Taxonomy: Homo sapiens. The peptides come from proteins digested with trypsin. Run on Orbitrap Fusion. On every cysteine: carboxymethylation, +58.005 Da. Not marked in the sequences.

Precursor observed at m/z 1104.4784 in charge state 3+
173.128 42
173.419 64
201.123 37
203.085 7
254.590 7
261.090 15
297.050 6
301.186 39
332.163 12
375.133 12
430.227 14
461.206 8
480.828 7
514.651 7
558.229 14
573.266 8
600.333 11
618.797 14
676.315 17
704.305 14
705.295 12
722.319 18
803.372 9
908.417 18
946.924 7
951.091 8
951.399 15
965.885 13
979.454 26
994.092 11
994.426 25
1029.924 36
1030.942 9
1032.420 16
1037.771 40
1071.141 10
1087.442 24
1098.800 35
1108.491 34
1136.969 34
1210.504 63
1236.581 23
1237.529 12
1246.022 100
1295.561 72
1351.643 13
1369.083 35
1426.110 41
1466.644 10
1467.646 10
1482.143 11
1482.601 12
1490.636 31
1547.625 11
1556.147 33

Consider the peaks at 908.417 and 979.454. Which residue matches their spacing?
Gap of 71.037 observed, consistent with residue mass 71.037 for alanine (A).

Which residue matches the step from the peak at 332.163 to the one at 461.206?
Taking the difference yields 129.043, in agreement with glutamate (E), residue mass 129.043.

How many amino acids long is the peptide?
It contains 29 residues.

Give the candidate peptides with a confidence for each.
1. TVMENFVAFVDKCCAADDKEACFAVEGPK (confident)

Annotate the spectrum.
ion	m/z
a2	173.128
b2	201.123
int. ME	261.090
y3	301.186
b3	332.163
int. MEN	375.133
y4	430.227
b4	461.206
b5-NH3	558.229
y6	600.333
y11^2+	618.797
y12^2+	676.315
b6-H2O	704.305
b6-NH3	705.295
b6	722.319
b7-H2O	803.372
y8	908.417
y17^2+	965.885
y9	979.454
y26^3+	994.092
y26^3+ iso1	994.426
y18^2+	1029.924
y27^3+	1037.771
y19^2+	1087.442
precursor-NH3^3+	1098.800
y10	1108.491
y20^2+	1136.969
y21^2+	1210.504
y11	1236.581
y22^2+	1246.022
y23^2+	1295.561
y24^2+	1369.083
y25^2+	1426.110
y13	1466.644
y13 iso1	1467.646
y26^2+	1490.636
y27-NH3^2+	1547.625
y27^2+	1556.147